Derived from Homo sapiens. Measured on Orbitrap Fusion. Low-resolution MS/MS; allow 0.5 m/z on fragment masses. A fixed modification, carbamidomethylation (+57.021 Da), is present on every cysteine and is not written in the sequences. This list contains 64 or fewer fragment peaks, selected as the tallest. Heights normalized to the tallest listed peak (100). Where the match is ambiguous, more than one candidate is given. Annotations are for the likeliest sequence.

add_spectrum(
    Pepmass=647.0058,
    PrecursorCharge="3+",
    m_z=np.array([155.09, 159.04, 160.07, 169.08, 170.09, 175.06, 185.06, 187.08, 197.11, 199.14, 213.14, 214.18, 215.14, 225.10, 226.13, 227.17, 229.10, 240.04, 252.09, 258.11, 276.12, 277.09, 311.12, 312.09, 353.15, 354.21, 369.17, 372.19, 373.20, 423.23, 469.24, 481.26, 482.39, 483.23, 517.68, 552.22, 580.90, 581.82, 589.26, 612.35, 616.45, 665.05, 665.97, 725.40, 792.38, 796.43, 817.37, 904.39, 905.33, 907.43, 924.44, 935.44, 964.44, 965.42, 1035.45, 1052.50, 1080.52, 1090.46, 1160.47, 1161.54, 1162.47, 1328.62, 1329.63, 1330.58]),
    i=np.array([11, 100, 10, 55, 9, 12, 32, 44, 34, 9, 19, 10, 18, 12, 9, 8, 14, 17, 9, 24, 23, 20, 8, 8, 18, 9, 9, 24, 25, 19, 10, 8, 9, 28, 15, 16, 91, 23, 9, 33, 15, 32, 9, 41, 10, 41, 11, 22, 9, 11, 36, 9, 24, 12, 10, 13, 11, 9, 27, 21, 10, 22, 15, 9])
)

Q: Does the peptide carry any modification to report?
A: Yes. Modification(s): a heavy SILAC label on K20.

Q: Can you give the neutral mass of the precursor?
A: The expression (m/z − 1.00728) × 3 evaluates to 1937.996 Da.

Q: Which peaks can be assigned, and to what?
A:
155.09 → y(1) +K[Label:13C(6)15N(2)]
469.24 → y(5)
353.15 → y(7) 2+ +HV
792.38 → y(8) +S
907.43 → y(9) +D
964.44 → y(10) +G
1160.47 → y(12) +PV
580.90 → y(12) 2+
616.45 → y(13) 2+ +A
1328.62 → y(14) +P
665.05 → y(14) 2+
187.08 → b(2) +SV
169.08 → b(2)-H2O
159.04 → a(2)
965.42 → y(10) M+1
1161.54 → y(12) M+1
1329.63 → y(14) M+1

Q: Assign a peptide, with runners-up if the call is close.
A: SVIDPVPAPVGDSHVDGAAK[Label:13C(6)15N(2)]
Posterior probability: 99%

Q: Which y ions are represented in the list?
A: y1, y5, y7, y8, y9, y10, y12, y13 and y14.

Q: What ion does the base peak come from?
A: The ion a(2) gives the peak at m/z 159.04; it corresponds to the first 2 residues (SV), charge 1+, minus CO.

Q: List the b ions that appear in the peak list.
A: b2.